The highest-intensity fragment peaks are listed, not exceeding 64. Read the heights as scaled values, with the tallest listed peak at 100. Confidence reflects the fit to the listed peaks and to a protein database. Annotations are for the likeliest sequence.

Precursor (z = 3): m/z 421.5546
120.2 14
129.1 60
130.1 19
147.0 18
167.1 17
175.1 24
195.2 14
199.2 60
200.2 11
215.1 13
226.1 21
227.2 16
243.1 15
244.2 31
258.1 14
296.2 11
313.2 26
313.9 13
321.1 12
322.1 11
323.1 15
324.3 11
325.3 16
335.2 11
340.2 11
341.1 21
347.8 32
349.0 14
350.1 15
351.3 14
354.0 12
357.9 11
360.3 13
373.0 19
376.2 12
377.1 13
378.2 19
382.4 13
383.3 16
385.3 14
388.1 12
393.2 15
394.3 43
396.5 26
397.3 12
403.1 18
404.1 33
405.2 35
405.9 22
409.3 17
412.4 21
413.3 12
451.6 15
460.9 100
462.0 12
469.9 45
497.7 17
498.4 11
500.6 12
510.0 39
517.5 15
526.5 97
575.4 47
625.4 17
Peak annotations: {"147.0": "y1+ +K", "244.2": "y2+ +P", "575.4": "y9++", "129.1": "y1-H2O+", "469.9": "y8-H3PO4++", "526.5": "y9-H3PO4++", "199.2": "a2+"}
Matches: {"ILEKS(+79.97)DPRPK": "almost certain"}
Mods: phosphorylation on S5; Elemental formula: C52H92N15O19P; Theoretical neutral mass: 1261.6432 Da; Mass error: -0.9 ppm; Matched intensity: 25%; Bonds covered: 3 of 9; Neutral mass: 1261.642 Da; Order not fixed by the main ion series: L2-R8

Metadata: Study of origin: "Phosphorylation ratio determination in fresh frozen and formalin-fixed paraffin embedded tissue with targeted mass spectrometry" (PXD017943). The biological source of the sample is Homo sapiens. Recorded for this sample: material: fresh frozen brain tissue; clinical group: normal brain. Run on Orbitrap Fusion Lumos. Fragment masses are of low resolution, good to about 0.5 m/z.